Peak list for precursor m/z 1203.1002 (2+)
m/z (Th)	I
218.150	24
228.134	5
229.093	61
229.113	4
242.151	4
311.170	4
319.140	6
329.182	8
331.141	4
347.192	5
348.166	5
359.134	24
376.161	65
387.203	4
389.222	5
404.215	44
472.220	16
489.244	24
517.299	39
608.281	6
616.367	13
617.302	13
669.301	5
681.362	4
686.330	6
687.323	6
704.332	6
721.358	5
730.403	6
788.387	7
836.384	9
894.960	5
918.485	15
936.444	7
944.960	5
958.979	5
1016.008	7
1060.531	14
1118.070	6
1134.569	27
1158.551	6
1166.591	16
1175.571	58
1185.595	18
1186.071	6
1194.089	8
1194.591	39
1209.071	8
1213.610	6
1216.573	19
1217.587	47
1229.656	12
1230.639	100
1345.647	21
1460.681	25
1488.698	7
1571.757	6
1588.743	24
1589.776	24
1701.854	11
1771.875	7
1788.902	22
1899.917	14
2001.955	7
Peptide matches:
  [+57.0215]-NGFIQSLKDDPSQSTNVLGEAK [70%]
Assigned peaks: 218.150 y2; 347.192 y3; 404.215 y4; 517.299 y5; 616.367 y6; 730.403 y7; 918.485 y9; 1230.639 y12; 1345.647 y13; 1460.681 y14; 1701.854 y16; 1788.902 y17; 894.960 y17^2; 958.979 y18^2; 229.093 b2; 376.161 b3; 489.244 b4; 617.302 b5; 704.332 b6; 1060.531 b9; 1175.571 b10; 944.960 b17^2; 2001.955 b18; 329.182 y3-H2O; 1213.610 y12-NH3; 1571.757 y15-NH3; 1771.875 y17-NH3; 1899.917 y18-NH3; 359.134 b3-NH3; 472.220 b4-NH3; 686.330 b6-H2O; 687.323 b6-NH3; 1158.551 b10-NH3; 936.444 b17-NH3^2; 348.166 a3; 1194.089 prec-H2O^2; 1194.591 prec-NH3^2; 242.151 internal IQ

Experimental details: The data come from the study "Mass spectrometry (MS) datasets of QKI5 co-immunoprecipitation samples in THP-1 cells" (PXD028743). The sample was sourced from Homo sapiens. The sample: strain: THP-1; material: nuclear lysate; treatment: IgG control immunoprecipitation. Proteins were proteolysed with trypsin. Data were collected with HCD fragmentation on Q Exactive.